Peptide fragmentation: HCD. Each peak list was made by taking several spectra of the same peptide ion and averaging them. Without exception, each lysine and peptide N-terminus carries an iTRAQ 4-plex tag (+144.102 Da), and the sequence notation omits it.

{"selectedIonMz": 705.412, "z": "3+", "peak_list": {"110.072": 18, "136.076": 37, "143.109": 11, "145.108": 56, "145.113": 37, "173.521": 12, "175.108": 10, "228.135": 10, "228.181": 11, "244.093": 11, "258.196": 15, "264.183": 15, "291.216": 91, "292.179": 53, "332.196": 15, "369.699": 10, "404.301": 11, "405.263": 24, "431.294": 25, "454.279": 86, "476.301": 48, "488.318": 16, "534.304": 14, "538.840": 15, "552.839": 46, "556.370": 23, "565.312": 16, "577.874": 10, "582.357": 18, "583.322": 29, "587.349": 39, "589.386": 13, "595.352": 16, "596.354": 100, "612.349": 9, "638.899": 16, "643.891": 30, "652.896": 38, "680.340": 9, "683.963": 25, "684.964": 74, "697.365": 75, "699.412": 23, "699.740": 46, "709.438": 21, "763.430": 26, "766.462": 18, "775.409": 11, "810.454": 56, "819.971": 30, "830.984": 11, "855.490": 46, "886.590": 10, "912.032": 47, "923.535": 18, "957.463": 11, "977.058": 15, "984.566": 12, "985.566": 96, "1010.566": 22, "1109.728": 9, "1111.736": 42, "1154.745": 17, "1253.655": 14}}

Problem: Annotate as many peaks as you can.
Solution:
  136.076 imm(Y)
  145.108 intact tag
  228.135 internal LN
  244.093 internal NE
  264.183 a1
  291.216 y1
  292.179 b1
  405.263 b2
  431.294 b5^2
  454.279 y2
  476.301 b3
  488.318 b6^2
  552.839 b7^2
  565.312 y3-H2O
  583.322 y3
  587.349 b8-H2O^2
  589.386 b4
  596.354 b8^2
  643.891 b9-H2O^2
  652.896 b9^2
  680.340 y4-NH3
  697.365 y4
  699.412 parent-H2O^3
  699.740 parent-NH3^3
  709.438 b10^2
  763.430 y10^2
  766.462 b11^2
  810.454 y5
  819.971 y11^2
  830.984 b12^2
  855.490 y12^2
  912.032 y13^2
  923.535 y6
  1010.566 y7
  1253.655 y9

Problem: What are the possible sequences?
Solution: FIAIKNESILNEYK
Conf.: 99%